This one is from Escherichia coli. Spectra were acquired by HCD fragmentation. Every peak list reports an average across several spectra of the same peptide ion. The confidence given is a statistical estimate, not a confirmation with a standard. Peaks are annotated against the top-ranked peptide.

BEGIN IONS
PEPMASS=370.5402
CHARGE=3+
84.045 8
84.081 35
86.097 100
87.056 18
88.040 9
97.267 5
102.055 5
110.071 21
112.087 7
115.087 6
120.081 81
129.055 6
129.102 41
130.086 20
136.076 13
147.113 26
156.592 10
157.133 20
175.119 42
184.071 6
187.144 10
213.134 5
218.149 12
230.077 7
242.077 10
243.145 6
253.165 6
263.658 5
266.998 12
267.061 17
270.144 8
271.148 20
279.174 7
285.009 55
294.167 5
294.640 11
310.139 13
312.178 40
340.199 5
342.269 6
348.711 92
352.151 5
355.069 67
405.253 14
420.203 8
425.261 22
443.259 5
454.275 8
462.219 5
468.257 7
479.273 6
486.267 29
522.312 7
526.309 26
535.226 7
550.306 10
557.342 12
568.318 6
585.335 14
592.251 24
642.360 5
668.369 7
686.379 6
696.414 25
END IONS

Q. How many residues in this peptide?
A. 10 residues in total.

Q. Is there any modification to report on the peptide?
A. None to report.

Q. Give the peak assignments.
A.
immonium Q-NH3: 84.045
immonium K-NH3: 84.081
immonium L/I: 86.097
a1: 87.056
immonium D: 88.040
immonium R-NH3: 112.087
y1-H2O: 129.102
y1-NH3: 130.086
y1: 147.113
y2: 218.149
b2: 230.077
y6-NH3^2+: 340.199
y6^2+: 348.711
y7^2+: 405.253
y4: 443.259
internal PRPQ: 479.273
internal PRPQA: 550.306
y6: 696.414

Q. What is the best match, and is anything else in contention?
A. NDAIPRPQAK
Estimated probability: 0.99
Close rivals: none

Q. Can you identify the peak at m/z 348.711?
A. The ion observed at m/z 348.711 is y6^2+. It represents the last 6 residues (PRPQAK), charge 2+.

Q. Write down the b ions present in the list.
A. b2.